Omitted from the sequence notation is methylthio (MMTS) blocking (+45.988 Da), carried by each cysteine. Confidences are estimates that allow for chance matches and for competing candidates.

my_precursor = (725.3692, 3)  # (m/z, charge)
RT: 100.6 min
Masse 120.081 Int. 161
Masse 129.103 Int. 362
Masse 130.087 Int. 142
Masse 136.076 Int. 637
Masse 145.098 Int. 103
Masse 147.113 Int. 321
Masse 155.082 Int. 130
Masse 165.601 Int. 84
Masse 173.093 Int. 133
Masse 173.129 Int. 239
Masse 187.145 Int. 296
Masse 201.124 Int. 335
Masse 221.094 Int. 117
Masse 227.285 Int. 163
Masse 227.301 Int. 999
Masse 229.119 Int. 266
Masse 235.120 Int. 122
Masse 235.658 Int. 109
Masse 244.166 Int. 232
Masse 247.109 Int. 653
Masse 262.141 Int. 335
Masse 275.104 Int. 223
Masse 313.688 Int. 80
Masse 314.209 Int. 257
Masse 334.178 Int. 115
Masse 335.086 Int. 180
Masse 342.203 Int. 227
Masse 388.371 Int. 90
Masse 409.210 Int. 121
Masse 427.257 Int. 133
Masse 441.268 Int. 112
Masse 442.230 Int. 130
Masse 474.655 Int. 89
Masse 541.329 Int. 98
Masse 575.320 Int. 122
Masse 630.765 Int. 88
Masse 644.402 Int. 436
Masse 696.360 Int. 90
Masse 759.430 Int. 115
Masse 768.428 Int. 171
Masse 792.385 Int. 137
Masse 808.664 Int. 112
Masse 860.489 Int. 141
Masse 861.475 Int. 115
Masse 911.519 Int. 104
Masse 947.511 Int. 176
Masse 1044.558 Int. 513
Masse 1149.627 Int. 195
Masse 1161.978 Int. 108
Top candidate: IDIVVCNAAANPSTDPILSSK [highly likely]
Mods: only the fixed ones
Chemical formula: C92H156N24O32S2
Mass error: +4.5 ppm
Share of listed intensity explained: 36%
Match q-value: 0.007
Fragment annotation:
147.113  y1
644.402  y6
759.430  y7
860.489  y8
947.511  y9
1044.558  y10
229.119  b2
342.203  b3
441.268  b4
129.103  y1-H2O
130.087  y1-NH3
201.124  a2
314.209  a3
335.086  int(CNA)
427.257  int(DIVV)

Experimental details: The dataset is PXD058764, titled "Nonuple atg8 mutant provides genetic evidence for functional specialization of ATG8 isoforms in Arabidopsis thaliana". The sample comes from Arabidopsis thaliana. Recorded for this sample: strain: Col-0; material: seedlings, 7-day-old; extract: streptavidin pull-down of biotinylated proteins, on-bead trypsin digest. Protein digestion was performed with trypsin. MS instrument: Orbitrap Exploris 480 | fragmentation: HCD.